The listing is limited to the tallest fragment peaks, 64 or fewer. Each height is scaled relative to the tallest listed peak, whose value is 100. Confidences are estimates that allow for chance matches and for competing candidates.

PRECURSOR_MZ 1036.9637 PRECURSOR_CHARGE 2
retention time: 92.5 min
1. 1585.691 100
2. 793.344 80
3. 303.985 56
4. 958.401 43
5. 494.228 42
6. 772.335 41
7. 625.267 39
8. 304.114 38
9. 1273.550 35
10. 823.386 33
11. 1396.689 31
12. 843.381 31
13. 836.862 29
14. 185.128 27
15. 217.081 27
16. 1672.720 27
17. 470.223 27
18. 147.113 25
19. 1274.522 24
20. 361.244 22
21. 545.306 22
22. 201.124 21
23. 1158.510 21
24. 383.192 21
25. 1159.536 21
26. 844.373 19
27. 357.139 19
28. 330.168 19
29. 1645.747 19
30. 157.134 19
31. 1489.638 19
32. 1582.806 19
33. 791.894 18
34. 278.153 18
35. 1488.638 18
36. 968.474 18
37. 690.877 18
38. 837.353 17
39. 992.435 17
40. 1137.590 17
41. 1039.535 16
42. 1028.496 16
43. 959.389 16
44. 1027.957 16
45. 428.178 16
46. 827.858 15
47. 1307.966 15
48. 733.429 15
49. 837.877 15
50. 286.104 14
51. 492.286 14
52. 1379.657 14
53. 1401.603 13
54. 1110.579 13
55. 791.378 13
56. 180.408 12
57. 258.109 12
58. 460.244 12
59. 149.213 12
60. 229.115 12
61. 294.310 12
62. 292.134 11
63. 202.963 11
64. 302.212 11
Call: ALSESPSQDSLDAFMSEMK
Probability correct: 99%
Modified residues: none; Elemental formula: C86H137N21O34S2; Precursor error: +2.4 ppm; Cleavages seen: 14 of 18; Source protein: Solute carrier family 4 member 1 adaptor protein (SLC4A1AP, F1MR50); Protein positions: 471-489; Protein's organism: Bos taurus; Neutral mass: 2071.913 Da; Order not fixed by the main ion series: A1-L2, S3-E4, S10-L11, S16-E17
Fragment matches:
y14	1585.691
y14++	793.344
y8	958.401
y4	494.228
y6	772.335
y5	625.267
internal-SES	304.114
y11	1273.550
y7	843.381
y15++	836.862
b2	185.128
internal-SE	217.081
y15	1672.720
b5-H2O	470.223
y1	147.113
internal-LS	201.124
y10	1158.510
b4-H2O	383.192
internal-LSE	330.168
a2	157.134
y13 isotope	1489.638
y2	278.153
y13	1488.638
y18-H2O++	992.435
precursor-H2O++	1027.957
internal-PSQD	428.178
y15-H2O++	827.858
internal-SES-H2O	286.104
y12	1401.603

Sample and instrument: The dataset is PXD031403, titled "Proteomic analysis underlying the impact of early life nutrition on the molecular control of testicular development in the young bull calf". Source species: Bos taurus. Conditions of this sample: material: testes parenchyma. The digestion used trypsin. Peptides were fragmented with HCD and the spectra were recorded on Q Exactive.